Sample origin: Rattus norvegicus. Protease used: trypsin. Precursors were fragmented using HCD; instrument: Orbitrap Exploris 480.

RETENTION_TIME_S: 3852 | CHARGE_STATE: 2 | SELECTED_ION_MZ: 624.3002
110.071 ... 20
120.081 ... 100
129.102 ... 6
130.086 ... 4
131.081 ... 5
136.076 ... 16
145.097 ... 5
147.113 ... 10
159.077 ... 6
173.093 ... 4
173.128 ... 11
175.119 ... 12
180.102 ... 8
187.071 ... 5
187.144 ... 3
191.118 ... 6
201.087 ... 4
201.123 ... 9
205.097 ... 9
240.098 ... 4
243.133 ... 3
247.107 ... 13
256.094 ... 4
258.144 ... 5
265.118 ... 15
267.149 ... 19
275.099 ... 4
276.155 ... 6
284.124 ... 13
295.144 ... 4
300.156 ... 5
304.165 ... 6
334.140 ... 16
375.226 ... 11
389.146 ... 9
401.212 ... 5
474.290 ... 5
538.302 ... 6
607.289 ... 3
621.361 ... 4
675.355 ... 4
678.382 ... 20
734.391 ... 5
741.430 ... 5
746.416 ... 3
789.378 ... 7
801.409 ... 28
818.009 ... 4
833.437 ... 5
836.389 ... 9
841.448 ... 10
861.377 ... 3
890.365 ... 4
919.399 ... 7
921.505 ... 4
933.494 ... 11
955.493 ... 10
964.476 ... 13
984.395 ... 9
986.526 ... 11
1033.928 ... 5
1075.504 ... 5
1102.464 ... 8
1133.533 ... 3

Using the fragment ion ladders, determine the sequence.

For precursor m/z 624.3002 and charge 2+: neutral mass 1246.586 Da.

The y-ion series, read from the C-terminus, with a start of 19.018 (water plus a proton):
y1 147.113: +128.095 = K
y2 276.155: +129.042 = E
y3 375.226: +99.071 = V
y4 474.290: +99.064 = V
y5 621.361: +147.071 = F
y6 678.382: +57.021 = G
y7 841.448: +163.066 = Y
y8 955.493: +114.045 = N
MH+ minus the last y ion: 292.10 = a mass that would fit E + Y

These steps get as far as [gap 292.10]NYGFVVEK, leaving the gaps open.

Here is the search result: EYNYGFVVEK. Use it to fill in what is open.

- EY: calculated 292.106, observed 292.10
Total: 1246.587 Da calculated, 1246.586 Da from the precursor.

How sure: 0.99
Peak identities:
m/z 147.113: y1
m/z 276.155: y2
m/z 375.226: y3
m/z 474.290: y4
m/z 621.361: y5
m/z 678.382: y6
m/z 841.448: y7
m/z 955.493: y8
m/z 129.102: y1-H2O
m/z 130.086: y1-NH3
m/z 258.144: y2-H2O
m/z 275.099: b2-H2O
m/z 389.146: b3-H2O
m/z 265.118: a2
m/z 304.165: GFV internal
m/z 120.081: imm(F)
m/z 136.076: imm(Y)